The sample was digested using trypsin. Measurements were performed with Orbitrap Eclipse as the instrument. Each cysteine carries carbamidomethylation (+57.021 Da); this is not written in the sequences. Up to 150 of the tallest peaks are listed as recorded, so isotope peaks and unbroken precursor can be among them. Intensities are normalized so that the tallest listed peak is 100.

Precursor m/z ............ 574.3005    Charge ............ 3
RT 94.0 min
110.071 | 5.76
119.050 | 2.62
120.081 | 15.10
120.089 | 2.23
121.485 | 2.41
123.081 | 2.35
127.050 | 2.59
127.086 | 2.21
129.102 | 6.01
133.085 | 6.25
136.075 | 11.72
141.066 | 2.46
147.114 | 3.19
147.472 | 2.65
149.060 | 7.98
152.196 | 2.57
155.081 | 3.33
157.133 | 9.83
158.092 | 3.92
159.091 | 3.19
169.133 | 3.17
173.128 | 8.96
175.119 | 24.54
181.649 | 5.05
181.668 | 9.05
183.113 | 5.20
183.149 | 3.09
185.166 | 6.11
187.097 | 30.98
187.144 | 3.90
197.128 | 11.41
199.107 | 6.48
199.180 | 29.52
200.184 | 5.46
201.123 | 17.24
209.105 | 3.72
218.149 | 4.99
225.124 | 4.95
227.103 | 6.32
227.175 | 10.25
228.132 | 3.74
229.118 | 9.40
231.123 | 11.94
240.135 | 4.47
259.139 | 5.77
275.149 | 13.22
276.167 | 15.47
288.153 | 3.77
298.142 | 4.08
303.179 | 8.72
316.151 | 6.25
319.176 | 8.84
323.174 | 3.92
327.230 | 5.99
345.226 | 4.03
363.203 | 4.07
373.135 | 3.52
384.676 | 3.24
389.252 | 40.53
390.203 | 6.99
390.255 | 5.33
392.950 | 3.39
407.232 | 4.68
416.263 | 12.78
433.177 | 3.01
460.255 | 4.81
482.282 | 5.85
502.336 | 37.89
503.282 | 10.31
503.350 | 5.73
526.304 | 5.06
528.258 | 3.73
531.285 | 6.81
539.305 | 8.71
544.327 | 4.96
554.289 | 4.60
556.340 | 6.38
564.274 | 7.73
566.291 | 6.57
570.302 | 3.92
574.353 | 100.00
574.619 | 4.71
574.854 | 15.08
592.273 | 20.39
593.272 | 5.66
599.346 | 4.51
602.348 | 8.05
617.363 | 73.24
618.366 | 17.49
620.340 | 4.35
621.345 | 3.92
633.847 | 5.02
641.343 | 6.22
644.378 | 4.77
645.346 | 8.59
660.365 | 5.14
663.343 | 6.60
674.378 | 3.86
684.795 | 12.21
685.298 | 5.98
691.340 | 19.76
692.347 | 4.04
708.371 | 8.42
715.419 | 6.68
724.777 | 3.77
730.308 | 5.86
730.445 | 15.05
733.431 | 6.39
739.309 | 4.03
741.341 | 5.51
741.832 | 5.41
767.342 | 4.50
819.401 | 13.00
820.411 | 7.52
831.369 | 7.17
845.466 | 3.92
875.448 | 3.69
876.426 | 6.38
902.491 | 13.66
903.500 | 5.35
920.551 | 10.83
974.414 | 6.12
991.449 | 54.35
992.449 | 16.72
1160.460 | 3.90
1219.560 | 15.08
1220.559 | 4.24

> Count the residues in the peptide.
It contains 15 residues.

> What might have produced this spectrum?
  (pyro)-QLTEHVQGDIDLITR: almost certain, 99%

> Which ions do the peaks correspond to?
617.363  y5
991.449  b9
389.252  y3
502.336  y4
199.180  LI-CO internal
175.119  y1
592.273  b5
691.340  b6
618.366  y5 M+1
201.123  DI-CO internal
992.449  b9 M+1
276.167  y2
1219.560  b11
730.445  y6
902.491  y8
819.401  b7
197.128  a2
227.175  LI internal
229.118  DI internal
564.274  a5
820.411  b7 M+1
663.343  a6
876.426  b8
974.414  b9-NH3
259.139  y2-NH3
110.071  Imm-H
593.272  b5 M+1
200.184  LI-CO internal M+1
903.500  y8 M+1
390.255  y3 M+1
633.847  y11++
225.124  b2
599.346  y5-H2O
1220.559  b11 M+1
692.347  b6 M+1
158.092  y1-NH3
845.466  y7
228.132  VQ internal

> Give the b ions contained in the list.
b2, b5, b6, b7, b8, b9 and b11.

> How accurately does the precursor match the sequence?
The theoretical value, m/z 574.3003, yields a relative error of +0.3 ppm.